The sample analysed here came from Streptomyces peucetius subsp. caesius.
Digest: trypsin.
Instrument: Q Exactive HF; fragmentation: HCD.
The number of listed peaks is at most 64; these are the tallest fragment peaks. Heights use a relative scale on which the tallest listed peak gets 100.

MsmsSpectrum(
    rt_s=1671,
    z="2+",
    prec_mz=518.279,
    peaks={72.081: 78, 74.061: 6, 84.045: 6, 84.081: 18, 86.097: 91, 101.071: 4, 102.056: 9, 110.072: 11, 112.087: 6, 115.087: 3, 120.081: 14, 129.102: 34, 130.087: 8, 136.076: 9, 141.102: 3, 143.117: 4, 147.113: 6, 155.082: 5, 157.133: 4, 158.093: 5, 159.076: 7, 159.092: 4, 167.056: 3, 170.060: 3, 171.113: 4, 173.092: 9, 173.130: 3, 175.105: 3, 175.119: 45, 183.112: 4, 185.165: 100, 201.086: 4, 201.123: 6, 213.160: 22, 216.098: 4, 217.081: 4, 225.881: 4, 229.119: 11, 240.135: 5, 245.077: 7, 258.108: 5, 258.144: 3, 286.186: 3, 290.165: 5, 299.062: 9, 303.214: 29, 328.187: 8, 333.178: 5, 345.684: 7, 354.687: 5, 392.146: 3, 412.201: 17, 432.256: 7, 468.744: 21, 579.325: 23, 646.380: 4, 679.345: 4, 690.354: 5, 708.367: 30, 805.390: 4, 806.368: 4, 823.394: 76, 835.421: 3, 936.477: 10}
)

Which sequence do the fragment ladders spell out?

Precursor neutral mass is 1034.543 Da (m/z 518.279, charge state 2+).

y series, read from the C-terminus, starting from water plus a proton (19.018):
y1 175.119: +156.101 = R
y2 303.214: +128.095 = K
y3 432.256: +129.042 = E
y4 579.325: +147.069 = F
y5 708.367: +129.042 = E
y6 823.394: +115.027 = D
y7 936.477: +113.083 = L/I
From the last y ion to the whole peptide (MH+): 99.07 = V

The b ions, taken from the N-terminus, build up from a proton (1.007):
b2 213.160: +212.153 = perhaps L/I + V (order unknown)
b3 328.187: +115.027 = D

The sequence assigned to this spectrum is VLDEFEKR, and its computed mass is 1034.540 Da. The steps do not tell L from I, so the letters chosen there are not shown by the ladders.

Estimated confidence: 99%
Fragment assignments: 72.081: immonium V | 84.045: immonium E-H2O | 84.081: immonium K-NH3 | 86.097: immonium L/I | 102.056: immonium E | 112.087: immonium R-NH3 | 120.081: immonium F | 158.093: y1-NH3 | 175.119: y1 | 185.165: a2 | 201.123: internal-LD-CO | 213.160: b2 | 217.081: internal-DE-CO | 229.119: internal-LD | 240.135: internal-EK-H2O | 245.077: internal-DE | 258.144: internal-EK | 286.186: y2-NH3 | 290.165: y4++ | 303.214: y2 | 328.187: b3 | 345.684: y5-H2O++ | 354.687: y5++ | 392.146: internal-DEF | 412.201: y6++ | 432.256: y3 | 468.744: y7++ | 579.325: y4 | 690.354: y5-H2O | 708.367: y5 | 805.390: y6-H2O | 806.368: y6-NH3 | 823.394: y6 | 936.477: y7